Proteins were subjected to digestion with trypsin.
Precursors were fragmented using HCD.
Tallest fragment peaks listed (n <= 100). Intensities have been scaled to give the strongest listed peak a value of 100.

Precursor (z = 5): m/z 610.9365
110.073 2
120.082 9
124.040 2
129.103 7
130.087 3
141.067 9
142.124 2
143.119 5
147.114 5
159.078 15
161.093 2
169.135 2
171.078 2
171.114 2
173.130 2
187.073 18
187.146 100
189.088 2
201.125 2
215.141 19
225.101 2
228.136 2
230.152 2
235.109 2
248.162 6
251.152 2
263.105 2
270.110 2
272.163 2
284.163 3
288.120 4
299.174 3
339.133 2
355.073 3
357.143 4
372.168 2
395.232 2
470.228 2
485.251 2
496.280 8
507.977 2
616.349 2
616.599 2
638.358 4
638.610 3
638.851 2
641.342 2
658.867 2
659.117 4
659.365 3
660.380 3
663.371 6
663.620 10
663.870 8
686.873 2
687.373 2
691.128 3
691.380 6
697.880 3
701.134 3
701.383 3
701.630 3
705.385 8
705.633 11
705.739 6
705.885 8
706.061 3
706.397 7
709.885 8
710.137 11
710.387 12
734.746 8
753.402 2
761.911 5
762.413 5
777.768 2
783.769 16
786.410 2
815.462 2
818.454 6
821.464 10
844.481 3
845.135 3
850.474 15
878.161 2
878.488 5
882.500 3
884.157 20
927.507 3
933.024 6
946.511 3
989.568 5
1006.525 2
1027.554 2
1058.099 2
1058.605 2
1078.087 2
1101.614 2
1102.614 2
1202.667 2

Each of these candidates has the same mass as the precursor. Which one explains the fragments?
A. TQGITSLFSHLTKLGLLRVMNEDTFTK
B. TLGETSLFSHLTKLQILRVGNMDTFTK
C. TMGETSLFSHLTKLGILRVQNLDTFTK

Candidate B. The number of matched b and y ions is 8 for A, 21 for B and 8 for C.

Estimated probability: 99%
Fragment assignments:
m/z 110.073: H immonium
m/z 120.082: F immonium
m/z 129.103: y1-H2O
m/z 130.087: y1-NH3
m/z 143.119: int LG-CO
m/z 147.114: y1
m/z 159.078: int GE-CO
m/z 161.093: int TS-CO
m/z 171.078: int TS-H2O
m/z 171.114: int LG
m/z 173.130: int SL-CO
m/z 187.073: int GE
m/z 187.146: a2
m/z 189.088: int TS
m/z 201.125: int SL
m/z 215.141: b2
m/z 225.101: int SH
m/z 230.152: y2-H2O
m/z 235.109: int FS
m/z 248.162: y2
m/z 251.152: int HL
m/z 270.110: int GET-H2O
m/z 272.163: b3
m/z 288.120: int GET
m/z 372.168: int FSH
m/z 395.232: y3
m/z 485.251: int LFSH
m/z 496.280: y4
m/z 641.342: y11 2+
m/z 697.880: y12 2+
m/z 705.739: y18 3+
m/z 734.746: y19 3+
m/z 753.402: y13-NH3 2+
m/z 761.911: y13 2+
m/z 762.413: y13 2+ 13C
m/z 783.769: y20 3+
m/z 818.454: y14 2+
m/z 821.464: y21 3+
m/z 850.474: y22 3+
m/z 882.500: y15 2+
m/z 884.157: y23 3+
m/z 933.024: y16 2+
m/z 989.568: y17 2+
m/z 1058.099: y18 2+
m/z 1058.605: y18 2+ 13C
m/z 1101.614: y19 2+